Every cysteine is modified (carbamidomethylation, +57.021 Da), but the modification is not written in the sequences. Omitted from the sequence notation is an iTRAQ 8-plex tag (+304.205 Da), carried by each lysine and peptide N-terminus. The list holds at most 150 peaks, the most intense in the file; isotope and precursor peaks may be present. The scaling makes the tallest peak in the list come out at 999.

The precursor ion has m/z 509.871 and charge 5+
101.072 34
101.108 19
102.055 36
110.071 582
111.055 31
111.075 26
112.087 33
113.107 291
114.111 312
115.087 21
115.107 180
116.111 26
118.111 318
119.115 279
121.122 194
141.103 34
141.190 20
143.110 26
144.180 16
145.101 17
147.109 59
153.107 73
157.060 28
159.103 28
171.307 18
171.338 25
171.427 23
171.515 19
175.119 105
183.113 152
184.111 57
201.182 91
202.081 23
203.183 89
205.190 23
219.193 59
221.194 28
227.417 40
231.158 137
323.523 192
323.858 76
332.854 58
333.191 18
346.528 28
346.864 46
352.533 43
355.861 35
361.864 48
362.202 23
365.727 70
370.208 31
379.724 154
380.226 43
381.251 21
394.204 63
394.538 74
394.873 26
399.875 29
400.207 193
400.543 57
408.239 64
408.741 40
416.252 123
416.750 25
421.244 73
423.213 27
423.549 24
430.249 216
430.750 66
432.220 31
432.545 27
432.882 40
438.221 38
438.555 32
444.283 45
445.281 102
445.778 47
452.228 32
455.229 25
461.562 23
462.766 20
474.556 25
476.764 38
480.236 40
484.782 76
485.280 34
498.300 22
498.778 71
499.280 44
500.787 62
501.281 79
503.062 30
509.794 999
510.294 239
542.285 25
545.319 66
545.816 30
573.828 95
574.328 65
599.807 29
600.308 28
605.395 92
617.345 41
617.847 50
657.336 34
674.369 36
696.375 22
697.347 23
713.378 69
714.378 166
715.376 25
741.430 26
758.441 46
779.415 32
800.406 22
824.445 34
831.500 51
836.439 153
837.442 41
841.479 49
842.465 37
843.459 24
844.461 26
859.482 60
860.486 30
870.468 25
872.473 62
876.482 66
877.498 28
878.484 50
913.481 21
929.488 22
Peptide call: RPAETHSDNSGAEQRPGK (confidence 0.99)
Calculated monoisotopic mass: 2544.3254 Da; Explained intensity: 50%; Backbone bonds with an ion: 12 of 17; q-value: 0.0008; Measured neutral mass: 2544.319 Da; Stretches of unproven order: P2-E4, A12-E13, P16-K18
Labelled peaks: 101.072 [immonium Q] | 102.055 [immonium E] | 110.071 [immonium H] | 111.075 [immonium H M+1] | 112.087 [immonium R-NH3] | 113.107 [reporter] | 114.111 [reporter] | 115.107 [reporter] | 116.111 [reporter] | 118.111 [reporter] | 119.115 [reporter] | 121.122 [reporter] | 202.081 [int(NS)] | 231.158 [b1²⁺] | 332.854 [b6³⁺] | 333.191 [b6³⁺ M+1] | 361.864 [b7³⁺] | 362.202 [b7³⁺ M+1] | 379.724 [b4²⁺] | 380.226 [b4²⁺ M+1] | 381.251 [y4²⁺] | 400.207 [b8³⁺] | 400.543 [b8³⁺ M+1] | 421.244 [b5-H2O²⁺] | 430.249 [b5²⁺] | 430.750 [b5²⁺ M+1] | 438.221 [b9³⁺] | 438.555 [b9³⁺ M+1] | 445.281 [y5²⁺] | 445.778 [y5²⁺ M+1] | 498.778 [b6²⁺] | 499.280 [b6²⁺ M+1] | 500.787 [y6-H2O²⁺] | 501.281 [y6-NH3²⁺] | 542.285 [b7²⁺] | 545.319 [y7²⁺] | 545.816 [y7²⁺ M+1] | 573.828 [y8²⁺] | 574.328 [y8²⁺ M+1] | 599.807 [b8²⁺] | 600.308 [b8²⁺ M+1] | 605.395 [y3] | 617.345 [y9²⁺] | 617.847 [y9²⁺ M+1] | 674.369 [y10²⁺] | 741.430 [b4-NH3] | 758.441 [b4] | 831.500 [a5] | 841.479 [b5-H2O] | 842.465 [b5-NH3] | 859.482 [b5] | 860.486 [b5 M+1]

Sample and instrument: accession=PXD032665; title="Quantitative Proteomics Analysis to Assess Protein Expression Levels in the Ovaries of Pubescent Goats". The specimen is from Capra hircus. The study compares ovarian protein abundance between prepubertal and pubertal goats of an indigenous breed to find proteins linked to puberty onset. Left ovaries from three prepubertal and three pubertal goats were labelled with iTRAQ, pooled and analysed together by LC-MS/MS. Experimental condition: strain: Anhui white goat; material: ovary; itraq mix: prepubertal and pubertal ovaries. Protein digestion was performed with trypsin. Data acquired on Q Exactive HF.